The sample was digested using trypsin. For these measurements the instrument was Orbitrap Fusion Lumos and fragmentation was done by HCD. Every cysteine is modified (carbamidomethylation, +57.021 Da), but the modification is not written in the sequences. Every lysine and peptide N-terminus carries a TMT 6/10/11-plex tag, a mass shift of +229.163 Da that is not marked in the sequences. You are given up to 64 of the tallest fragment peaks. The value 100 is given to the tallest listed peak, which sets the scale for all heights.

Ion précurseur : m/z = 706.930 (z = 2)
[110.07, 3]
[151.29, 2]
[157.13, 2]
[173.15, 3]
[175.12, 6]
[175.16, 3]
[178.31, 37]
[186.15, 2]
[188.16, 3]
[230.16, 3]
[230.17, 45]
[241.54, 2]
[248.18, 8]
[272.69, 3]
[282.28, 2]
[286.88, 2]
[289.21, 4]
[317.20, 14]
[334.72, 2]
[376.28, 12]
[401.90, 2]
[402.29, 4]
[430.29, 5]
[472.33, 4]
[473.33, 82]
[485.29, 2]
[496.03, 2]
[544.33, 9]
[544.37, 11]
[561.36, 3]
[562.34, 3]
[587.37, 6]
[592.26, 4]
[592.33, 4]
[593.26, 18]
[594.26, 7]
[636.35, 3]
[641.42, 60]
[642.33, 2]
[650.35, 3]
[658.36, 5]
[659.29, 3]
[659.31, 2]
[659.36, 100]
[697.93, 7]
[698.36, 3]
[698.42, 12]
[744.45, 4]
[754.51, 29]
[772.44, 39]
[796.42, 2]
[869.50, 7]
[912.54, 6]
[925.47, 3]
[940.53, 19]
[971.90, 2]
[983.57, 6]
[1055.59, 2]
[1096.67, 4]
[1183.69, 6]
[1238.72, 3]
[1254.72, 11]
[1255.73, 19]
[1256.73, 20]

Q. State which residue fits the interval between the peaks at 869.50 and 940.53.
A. The peaks are 71.03 apart, matching alanine (A) with residue mass 71.04.

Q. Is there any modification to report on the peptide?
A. No, nothing to report.

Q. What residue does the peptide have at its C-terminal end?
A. Lysine, i.e. K.

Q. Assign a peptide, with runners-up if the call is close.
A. SLNDLPAPK
Certainty: 0.99

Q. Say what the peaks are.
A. 230.17 (tag ion), 289.21 (a1), 317.20 (b1), 376.28 (y1), 402.29 (a2), 430.29 (b2), 473.33 (y2), 544.33 (b3), 544.37 (y3), 641.42 (y4), 642.33 (b4-17), 659.36 (b4), 697.93 (precursor-18^2), 698.42 (precursor-17^2), 744.45 (a5), 754.51 (y5), 772.44 (b5), 869.50 (b6), 912.54 (a7), 940.53 (b7), 983.57 (y7), 1096.67 (y8)

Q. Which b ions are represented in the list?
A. b1, b2, b3, b4, b5, b6 and b7.

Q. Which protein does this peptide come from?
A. SNW/SKI-interacting protein (SKIP, O80653), residues 3 to 11 (shared; other genes: 2).

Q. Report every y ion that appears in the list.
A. y1, y2, y3, y4, y5, y7 and y8.

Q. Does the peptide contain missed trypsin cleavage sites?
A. None.